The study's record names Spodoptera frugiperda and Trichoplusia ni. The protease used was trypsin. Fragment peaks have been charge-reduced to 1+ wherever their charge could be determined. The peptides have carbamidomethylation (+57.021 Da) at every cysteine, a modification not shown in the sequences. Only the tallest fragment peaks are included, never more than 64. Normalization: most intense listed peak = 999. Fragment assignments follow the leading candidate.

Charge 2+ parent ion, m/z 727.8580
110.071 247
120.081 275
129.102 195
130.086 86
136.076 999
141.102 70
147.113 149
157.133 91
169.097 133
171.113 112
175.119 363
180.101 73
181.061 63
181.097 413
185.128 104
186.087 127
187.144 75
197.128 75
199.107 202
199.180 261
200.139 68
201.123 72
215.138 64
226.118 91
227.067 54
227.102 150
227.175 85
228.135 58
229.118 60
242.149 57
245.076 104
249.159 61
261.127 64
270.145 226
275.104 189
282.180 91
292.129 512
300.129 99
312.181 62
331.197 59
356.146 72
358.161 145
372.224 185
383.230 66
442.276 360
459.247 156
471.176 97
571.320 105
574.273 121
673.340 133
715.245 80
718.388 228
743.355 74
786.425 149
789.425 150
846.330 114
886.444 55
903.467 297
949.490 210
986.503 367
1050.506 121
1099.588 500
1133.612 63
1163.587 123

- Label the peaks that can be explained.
  175.119 y1 +R | 442.276 y4 +GPL | 571.320 y5 +E | 718.388 y6 +F | 789.425 y7 +A | 903.467 y8 +N | 1050.506 y9 +M[Oxidation] | 1163.587 y10 +I | 292.129 b2 +YQ | 886.444 y8-NH3 | 986.503 y9-CH4SO | 1099.588 y10-CH4SO | 275.104 b2-NH3 | 120.081 imm. F | 136.076 imm. Y

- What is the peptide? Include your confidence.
  YQIM[Oxidation]NAFEGPLR (confidence 99%)

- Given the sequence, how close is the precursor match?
  The calculated m/z equals 727.8585; accordingly, the error equals -0.6 ppm.

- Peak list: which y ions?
  y1, y4, y5, y6, y7, y8, y9 and y10.

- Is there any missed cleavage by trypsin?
  Missed sites: 0.

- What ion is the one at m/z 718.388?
  What appears at m/z 718.388 is y6, namely the last 6 residues (FEGPLR), charge 1+.